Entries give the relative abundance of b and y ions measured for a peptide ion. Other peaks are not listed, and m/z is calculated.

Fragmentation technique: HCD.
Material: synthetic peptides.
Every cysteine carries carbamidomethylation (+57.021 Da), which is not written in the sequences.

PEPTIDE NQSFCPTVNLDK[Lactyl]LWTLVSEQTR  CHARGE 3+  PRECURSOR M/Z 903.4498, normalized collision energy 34
175.12 ... 0.165 <y1>;
243.11 ... 0.387 <b2>;
276.17 ... 0.111 <y2>;
330.14 ... 0.096 <b3>;
404.23 ... 0.242 <y3>;
477.21 ... 0.041 <b4>;
533.27 ... 0.246 <y4>;
620.30 ... 0.777 <y5>;
719.37 ... 0.806 <y6>;
738.84 ... 0.018 <b12++>;
832.45 ... 0.632 <y7>;
933.50 ... 1.000 <y8>;
1119.58 ... 0.932 <y9>;
1232.66 ... 0.288 <y10>;
1432.78 ... 0.062 <y11>;
1547.81 ... 0.075 <y12>;
1660.89 ... 0.020 <y13>;
1774.93 ... 0.026 <y14>

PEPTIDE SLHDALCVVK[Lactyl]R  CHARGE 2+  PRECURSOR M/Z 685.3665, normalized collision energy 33
175.12 ... 0.563 <y1>;
201.12 ... 0.094 <b2>;
338.18 ... 1.000 <b3>;
375.24 ... 0.304 <y2>;
453.21 ... 0.736 <b4>;
474.30 ... 0.360 <y3>;
524.25 ... 0.553 <b5>;
573.37 ... 0.381 <y4>;
637.33 ... 0.222 <b6>

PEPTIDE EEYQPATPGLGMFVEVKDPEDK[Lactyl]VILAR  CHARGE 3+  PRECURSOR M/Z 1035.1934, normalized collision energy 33
175.12 ... 0.198 <y1>;
259.09 ... 0.329 <b2>;
359.24 ... 0.052 <y3>;
422.16 ... 0.061 <b3>;
472.32 ... 0.043 <y4>;
550.21 ... 0.041 <b4>;
556.82 ... 0.020 <y9++>;
727.91 ... 0.030 <y12++>;
771.51 ... 0.203 <y6>;
886.54 ... 0.040 <y7>;
915.50 ... 0.036 <y15++>;
981.02 ... 0.037 <y16++>;
1009.53 ... 0.067 <y17++>;
1066.08 ... 0.025 <y18++>;
1094.59 ... 0.047 <y19++>;
1112.63 ... 1.000 <y9>;
1143.11 ... 0.532 <y20++>;
1193.64 ... 0.098 <y21++>;
1227.66 ... 0.266 <y10>;
1229.16 ... 0.041 <y22++>;
1277.68 ... 0.264 <y23++>;
1355.75 ... 0.259 <y11>;
1454.82 ... 0.140 <y12>;
1583.86 ... 0.138 <y13>;
1682.93 ... 0.115 <y14>;
1830.00 ... 0.082 <y15>

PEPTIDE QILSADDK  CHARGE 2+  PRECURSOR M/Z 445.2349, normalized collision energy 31
147.11 ... 0.323 <y1>;
242.15 ... 0.114 <b2>;
262.14 ... 0.708 <y2>;
268.12 ... 0.029 <y5++>;
324.66 ... 0.108 <y6++>;
355.23 ... 0.026 <b3>;
377.17 ... 0.183 <y3>;
381.21 ... 0.005 <y7++>;
442.27 ... 0.006 <b4>;
448.20 ... 0.317 <y4>;
535.24 ... 1.000 <y5>;
648.32 ... 0.905 <y6>;
743.36 ... 0.014 <b7>;
761.40 ... 0.037 <y7>

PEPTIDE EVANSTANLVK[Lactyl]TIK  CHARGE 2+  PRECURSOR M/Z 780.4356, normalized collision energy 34
147.11 ... 0.520 <y1>;
229.12 ... 1.000 <b2>;
260.20 ... 0.103 <y2>;
300.16 ... 0.062 <b3>;
361.24 ... 0.119 <y3>;
561.36 ... 0.182 <y4>;
602.28 ... 0.042 <b6>;
660.43 ... 0.164 <y5>;
773.51 ... 0.065 <y6>;
887.56 ... 0.054 <y7>;
958.59 ... 0.045 <y8>

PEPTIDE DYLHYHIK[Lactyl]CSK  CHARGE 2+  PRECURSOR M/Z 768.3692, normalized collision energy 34
147.11 ... 0.523 <y1>;
234.14 ... 0.545 <y2>;
279.10 ... 0.909 <b2>;
392.18 ... 0.096 <b3>;
415.19 ... 0.056 <b6++>;
529.24 ... 1.000 <b4>;
571.79 ... 0.130 <b8++>;
692.30 ... 0.656 <b5>;
829.36 ... 0.646 <b6>;
942.45 ... 0.355 <b7>;
1142.56 ... 0.321 <b8>

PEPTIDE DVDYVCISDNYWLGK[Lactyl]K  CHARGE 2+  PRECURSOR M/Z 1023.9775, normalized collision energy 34
147.11 ... 0.215 <y1>;
215.10 ... 0.271 <b2>;
330.13 ... 1.000 <b3>;
347.23 ... 0.221 <y2>;
404.25 ... 0.396 <y3>;
493.19 ... 0.227 <b4>;
517.33 ... 0.285 <y4>;
592.26 ... 0.088 <b5>;
703.41 ... 0.233 <y5>;
866.48 ... 0.089 <y6>;
980.52 ... 0.094 <y7>;
1182.58 ... 0.418 <y9>;
1295.66 ... 0.111 <y10>

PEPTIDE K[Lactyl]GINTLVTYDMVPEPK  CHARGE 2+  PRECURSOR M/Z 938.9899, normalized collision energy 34
147.11 ... 0.050 <y1>;
244.17 ... 0.913 <y2>;
258.14 ... 0.416 <b2>;
371.23 ... 0.507 <b3>;
373.21 ... 0.026 <y3>;
470.26 ... 1.000 <y4>;
485.27 ... 0.112 <b4>;
569.33 ... 0.092 <y5>;
586.32 ... 0.055 <b5>;
699.40 ... 0.029 <b6>;
700.37 ... 0.101 <y6>;
798.47 ... 0.016 <b7>;
815.40 ... 0.076 <y7>;
899.52 ... 0.007 <b8>;
978.46 ... 0.090 <y8>;
1079.51 ... 0.285 <y9>;
1177.61 ... 0.016 <b10>;
1178.58 ... 0.244 <y10>;
1291.66 ... 0.115 <y11>;
1308.65 ... 0.005 <b11>;
1392.71 ... 0.077 <y12>;
1506.75 ... 0.076 <y13>;
1619.83 ... 0.012 <y14>;
1676.86 ... 0.018 <y15>

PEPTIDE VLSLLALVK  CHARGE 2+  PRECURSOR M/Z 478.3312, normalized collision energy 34
147.11 ... 0.203 <y1>;
213.16 ... 0.408 <b2>;
246.18 ... 0.126 <y2>;
300.19 ... 0.086 <b3>;
359.27 ... 0.097 <y3>;
430.30 ... 0.262 <y4>;
543.39 ... 0.218 <y5>;
743.50 ... 1.000 <y7>;
856.59 ... 0.192 <y8>

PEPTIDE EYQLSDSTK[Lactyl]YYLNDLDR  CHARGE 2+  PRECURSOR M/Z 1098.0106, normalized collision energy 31
175.12 ... 1.000 <y1>;
290.15 ... 0.101 <y2>;
293.11 ... 0.048 <b2>;
403.23 ... 0.142 <y3>;
421.17 ... 0.395 <b3>;
518.26 ... 0.161 <y4>;
534.26 ... 0.107 <b4>;
621.29 ... 0.113 <b5>;
632.30 ... 0.278 <y5>;
736.31 ... 0.035 <b6>;
745.38 ... 0.277 <y6>;
908.45 ... 0.233 <y7>;
1071.51 ... 0.382 <y8>;
1124.51 ... 0.058 <b9>;
1271.63 ... 0.123 <y9>;
1372.67 ... 0.044 <y10>;
1459.71 ... 0.092 <y11>;
1574.73 ... 0.042 <y12>;
1661.77 ... 0.433 <y13>

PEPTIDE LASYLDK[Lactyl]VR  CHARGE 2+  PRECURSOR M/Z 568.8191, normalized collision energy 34
175.12 ... 0.243 <y1>;
185.13 ... 0.317 <b2>;
272.16 ... 0.099 <b3>;
274.19 ... 0.063 <y2>;
351.71 ... 0.024 <y5++>;
435.22 ... 0.019 <b4>;
474.30 ... 0.241 <y3>;
589.33 ... 0.511 <y4>;
663.33 ... 0.011 <b6>;
702.41 ... 0.683 <y5>;
865.48 ... 0.293 <y6>;
952.51 ... 1.000 <y7>;
1023.55 ... 0.342 <y8>

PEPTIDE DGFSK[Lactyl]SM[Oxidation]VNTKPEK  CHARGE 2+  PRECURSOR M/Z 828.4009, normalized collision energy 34
147.11 ... 0.126 <y1>;
173.06 ... 0.042 <b2>;
276.16 ... 0.122 <y2>;
320.12 ... 0.241 <b3>;
373.21 ... 1.000 <y3>;
407.16 ... 0.066 <b4>;
501.30 ... 0.207 <y4>;
602.35 ... 0.144 <y5>;
625.33 ... 0.086 <y10++>;
668.84 ... 0.094 <y11++>;
716.39 ... 0.236 <y6>;
815.46 ... 0.167 <y7>;
962.50 ... 0.145 <y8>;
1049.53 ... 0.436 <y9>;
1249.65 ... 0.112 <y10>;
1336.68 ... 0.126 <y11>

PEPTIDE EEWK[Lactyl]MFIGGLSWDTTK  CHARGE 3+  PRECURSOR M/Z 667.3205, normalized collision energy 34
147.11 ... 0.165 <y1>;
248.16 ... 0.098 <y2>;
259.09 ... 0.084 <b2>;
349.21 ... 0.253 <y3>;
369.18 ... 0.037 <y6++>;
445.17 ... 0.073 <b3>;
462.20 ... 0.068 <b6++>;
464.24 ... 0.314 <y4>;
645.29 ... 0.323 <b4>;
650.31 ... 0.351 <y5>;
737.35 ... 0.771 <y6>;
776.33 ... 0.253 <b5>;
850.43 ... 0.113 <y7>;
907.45 ... 0.271 <y8>;
923.40 ... 0.167 <b6>;
964.47 ... 1.000 <y9>;
1077.56 ... 0.090 <y10>